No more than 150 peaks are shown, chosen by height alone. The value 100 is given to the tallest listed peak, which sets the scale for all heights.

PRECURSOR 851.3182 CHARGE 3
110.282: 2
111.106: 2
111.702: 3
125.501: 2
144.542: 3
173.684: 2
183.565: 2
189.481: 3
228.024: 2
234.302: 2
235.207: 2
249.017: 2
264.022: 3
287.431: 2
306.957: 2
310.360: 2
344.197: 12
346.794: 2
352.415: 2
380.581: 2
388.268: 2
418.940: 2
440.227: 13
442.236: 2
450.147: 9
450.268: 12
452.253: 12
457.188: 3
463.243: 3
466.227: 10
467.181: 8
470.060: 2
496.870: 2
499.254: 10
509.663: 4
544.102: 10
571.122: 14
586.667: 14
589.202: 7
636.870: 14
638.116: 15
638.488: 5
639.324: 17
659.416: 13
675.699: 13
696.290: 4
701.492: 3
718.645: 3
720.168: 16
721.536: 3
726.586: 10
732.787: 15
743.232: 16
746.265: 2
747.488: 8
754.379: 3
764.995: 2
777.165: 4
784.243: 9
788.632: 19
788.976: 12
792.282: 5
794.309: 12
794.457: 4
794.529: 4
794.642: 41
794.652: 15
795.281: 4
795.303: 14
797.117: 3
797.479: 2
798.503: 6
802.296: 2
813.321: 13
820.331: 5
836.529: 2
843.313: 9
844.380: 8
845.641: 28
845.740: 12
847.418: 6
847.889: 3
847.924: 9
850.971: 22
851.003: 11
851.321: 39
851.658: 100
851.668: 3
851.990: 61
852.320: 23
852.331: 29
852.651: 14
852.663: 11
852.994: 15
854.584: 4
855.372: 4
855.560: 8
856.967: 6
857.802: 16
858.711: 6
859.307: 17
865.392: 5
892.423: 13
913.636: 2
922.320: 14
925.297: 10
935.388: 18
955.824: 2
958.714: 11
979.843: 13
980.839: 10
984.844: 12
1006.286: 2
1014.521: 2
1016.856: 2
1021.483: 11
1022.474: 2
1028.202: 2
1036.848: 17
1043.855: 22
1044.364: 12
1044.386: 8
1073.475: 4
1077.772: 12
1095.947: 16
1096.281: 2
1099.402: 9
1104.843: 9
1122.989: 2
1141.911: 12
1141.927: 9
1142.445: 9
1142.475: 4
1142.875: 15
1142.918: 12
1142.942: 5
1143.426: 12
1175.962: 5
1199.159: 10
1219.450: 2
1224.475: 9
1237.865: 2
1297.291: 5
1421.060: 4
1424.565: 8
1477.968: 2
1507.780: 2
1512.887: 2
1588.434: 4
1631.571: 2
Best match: DGPPVENEMFFC(+57.02)QHC(+57.02)DY(+79.97)GNR, probability 90%
PTMs: carbamidomethylation on C12, carbamidomethylation on C15 and phosphorylation on Y17
Elemental formula: C104H147N30O38PS3
Monoisotopic mass: 2550.9392 Da
Error: -2.5 ppm
Intensity explained: 28%
Bond coverage: 6 of 19
Measured neutral mass: 2550.933 Da
Order not shown by the fragments: D1-P3, P4-V5, E6-N7, F10-D16, Y17-R20
Fragment ions: y4 at 589.202, y11++ at 792.282, y12++ at 857.802, y13++ at 922.320, y15++ at 1043.855, y17++ at 1141.927, b5 at 466.227, b8-H2O at 820.331, prec-NH3+++ at 845.641, prec+++ at 851.321, prec+++ 13C at 851.658, prec+++ 13C2 at 851.990, prec+++ 13C3 at 852.320, prec+++ 13C3 at 852.331, y15++ 13C at 1044.364

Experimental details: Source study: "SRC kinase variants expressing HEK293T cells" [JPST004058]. The sample was taken from Homo sapiens. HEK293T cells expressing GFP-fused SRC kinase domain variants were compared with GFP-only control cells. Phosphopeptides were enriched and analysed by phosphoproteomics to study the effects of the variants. Recorded for this sample: strain: HEK293T; material: cell lysate; extract: TiO2 phosphopeptide enrichment. Digestion protease: trypsin.